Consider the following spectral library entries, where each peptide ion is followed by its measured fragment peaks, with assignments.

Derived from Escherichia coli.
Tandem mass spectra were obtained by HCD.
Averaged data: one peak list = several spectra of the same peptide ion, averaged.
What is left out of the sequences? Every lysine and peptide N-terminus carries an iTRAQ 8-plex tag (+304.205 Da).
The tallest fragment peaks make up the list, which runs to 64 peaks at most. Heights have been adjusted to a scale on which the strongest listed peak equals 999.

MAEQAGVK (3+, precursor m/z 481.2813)
  101.072=431 Q immonium
  102.056=384 E immonium
  104.054=71 M immonium
  110.072=252
  129.067=178
  129.103=309
  130.087=70
  139.088=201
  141.094=157
  141.104=109
  143.101=221
  143.111=63
  145.101=263
  145.111=158
  147.110=246
  149.118=187
  153.109=240
  157.099=115
  159.104=74
  160.089=92
  161.112=97
  162.096=68
  163.099=241
  163.112=142
  165.119=101
  166.103=279
  175.120=151
  201.089=167
  201.185=622
  203.185=229
  205.192=244
  219.195=500
  221.196=181
  223.202=215
  227.104=89
  240.100=149
  253.081=158
  255.088=156
  259.094=71
  304.232=72
  305.211=366 cleaved tag
  318.671=72
  323.222=118
  368.759=79
  369.260=622
  408.259=70 a1
  417.789=67
  418.297=222
  420.239=78
  436.254=664 b1
  451.319=999 y1
  468.311=276
  476.287=231
  479.296=66 a2
  507.291=459 b2
  546.357=115
  550.388=131 y2
  607.411=232 y3
  608.331=71
  636.334=360 b3
  659.408=89
  678.444=96 y4
  764.395=192 b4
  892.455=95 b6
Certainty: very strong

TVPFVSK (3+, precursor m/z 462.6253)
  104.054=313
  110.072=293
  139.088=146
  141.094=110
  141.103=451
  142.032=99
  143.101=319
  145.101=328
  145.111=130
  147.109=258
  149.118=96
  153.110=545
  158.082=102
  161.111=102
  163.099=188
  163.112=255
  165.118=136
  166.103=451
  167.056=280
  169.098=114
  175.120=212
  175.631=139
  187.128=110
  201.184=741
  203.185=165
  205.191=172
  215.122=116
  217.135=604
  219.194=608
  221.195=128
  223.204=115
  233.132=90
  245.130=276
  259.095=653
  261.102=155
  304.228=80
  305.211=351 cleaved tag
  322.237=86
  323.220=99
  359.031=999
  362.233=163
  388.248=477
  404.281=239
  406.260=450 b1
  419.255=472
  429.092=104
  433.308=98 y1-H2O
  440.281=81
  451.318=572 y1
  473.301=80
  477.331=117 a2
  487.317=231 b2-H2O
  498.776=119
  505.329=807 b2
  517.368=153
  538.351=621 y2
  547.303=242
  598.393=115
  623.350=283
  637.422=193 y3
  695.441=97
  721.458=115 a4
  749.449=213 b4
  925.496=89
Certainty: very strong

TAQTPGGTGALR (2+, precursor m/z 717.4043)
  101.072=44 Q immonium
  125.512=54
  139.087=110
  141.093=84
  141.103=90
  143.100=130
  143.110=47
  145.100=130
  145.110=97
  147.109=152
  149.117=136
  157.098=161
  158.093=88 y1-NH3
  161.111=46
  163.098=86
  163.111=77
  165.118=72
  166.102=264
  175.119=506 y1
  201.183=433
  203.184=123
  205.191=150
  219.194=263
  221.194=79
  223.201=76
  231.116=49
  271.177=66 y2-NH3
  305.210=117 cleaved tag
  313.151=48 int(TPGG)
  323.221=65
  362.230=138
  388.247=287
  405.270=65
  406.258=277 b1
  416.262=51 y4
  441.210=64 int(PGGTGA)
  449.301=44 a2
  459.286=60 b2-H2O
  477.296=184 b2
  494.322=45
  577.359=52 a3
  605.354=220 b3
  631.354=65 y7
  662.374=49
  668.375=48
  688.389=77 b4-H2O
  695.392=89
  706.402=154 b4
  708.400=240 precursor-H2O²⁺
  711.379=118 y8-NH3
  728.406=584 y8
  785.428=60
  829.453=190 y9
  940.486=66 y10-NH3
  957.512=169 y10
  1028.549=395 y11
  1085.571=127
  1111.585=60
  1129.600=999
  1215.619=94
  1285.685=76
  1287.694=82
  1289.698=107
  1291.701=158
Certainty: very strong